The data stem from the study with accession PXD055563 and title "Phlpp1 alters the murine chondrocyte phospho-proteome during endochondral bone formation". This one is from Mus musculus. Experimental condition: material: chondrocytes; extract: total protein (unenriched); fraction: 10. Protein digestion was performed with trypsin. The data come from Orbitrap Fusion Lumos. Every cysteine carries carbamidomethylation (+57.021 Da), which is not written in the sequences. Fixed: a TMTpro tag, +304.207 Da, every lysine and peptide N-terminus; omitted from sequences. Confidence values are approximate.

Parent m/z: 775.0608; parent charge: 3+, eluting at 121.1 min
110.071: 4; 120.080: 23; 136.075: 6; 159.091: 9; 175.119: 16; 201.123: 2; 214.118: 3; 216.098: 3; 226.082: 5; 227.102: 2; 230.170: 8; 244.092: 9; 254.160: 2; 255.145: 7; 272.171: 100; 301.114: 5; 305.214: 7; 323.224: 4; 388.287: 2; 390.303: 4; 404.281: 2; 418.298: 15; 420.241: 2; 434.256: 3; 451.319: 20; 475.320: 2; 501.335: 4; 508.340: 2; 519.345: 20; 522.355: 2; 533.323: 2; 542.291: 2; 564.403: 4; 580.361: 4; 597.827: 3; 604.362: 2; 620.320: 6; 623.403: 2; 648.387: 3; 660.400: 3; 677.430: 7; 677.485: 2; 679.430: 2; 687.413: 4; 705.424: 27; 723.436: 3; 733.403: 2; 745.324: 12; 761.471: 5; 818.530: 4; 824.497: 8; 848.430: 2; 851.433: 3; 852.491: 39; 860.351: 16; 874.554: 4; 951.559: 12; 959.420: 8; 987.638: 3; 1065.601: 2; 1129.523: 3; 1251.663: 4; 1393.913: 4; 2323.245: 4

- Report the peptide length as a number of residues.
  Number of residues: 17.

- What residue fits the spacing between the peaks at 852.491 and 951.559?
  Gap: 99.068 | Match: valine (V) | Residue mass: 99.068

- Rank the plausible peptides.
  LTWFVNEGLVDGWDDPR
Estimated probability: 99%

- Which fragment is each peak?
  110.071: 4 ?; 120.080: 23 imm(F); 136.075: 6 ?; 159.091: 9 imm(W); 175.119: 16 y1; 201.123: 2 ?; 214.118: 3 int VN; 216.098: 3 int NE-28; 226.082: 5 int NE-18; 227.102: 2 ?; 230.170: 8 ?; 244.092: 9 int NE; 254.160: 2 y2-18; 255.145: 7 y2-17; 272.171: 100 y2; 301.114: 5 int NEG; 305.214: 7 tag ion; 323.224: 4 ?; 388.287: 2 ?; 390.303: 4 a1; 404.281: 2 ?; 418.298: 15 b1; 420.241: 2 ?; 434.256: 3 ?; 451.319: 20 ?; 475.320: 2 ?; 501.335: 4 b2-18; 508.340: 2 ?; 519.345: 20 b2; 522.355: 2 ?; 533.323: 2 ?; 542.291: 2 ?; 564.403: 4 ?; 580.361: 4 ?; 597.827: 3 ?; 604.362: 2 ?; 620.320: 6 ?; 623.403: 2 ?; 648.387: 3 ?; 660.400: 3 ?; 677.430: 7 a3; 677.485: 2 ?; 679.430: 2 ?; 687.413: 4 b3-18; 705.424: 27 b3; 723.436: 3 ?; 733.403: 2 ?; 745.324: 12 y6; 761.471: 5 ?; 818.530: 4 ?; 824.497: 8 a4; 848.430: 2 ?; 851.433: 3 ?; 852.491: 39 b4; 860.351: 16 y7; 874.554: 4 ?; 951.559: 12 b5; 959.420: 8 y8; 987.638: 3 ?; 1065.601: 2 b6; 1129.523: 3 y10; 1251.663: 4 b8; 1393.913: 4 ?; 2323.245: 4 ?
Probably mixed in: ETLLLLLK (2+, m/z 776.02): 451.32 is y1, 564.40 is y2, 648.39 is b3, 677.49 is y3, 761.47 is b4, 874.55 is b5, 987.64 is b6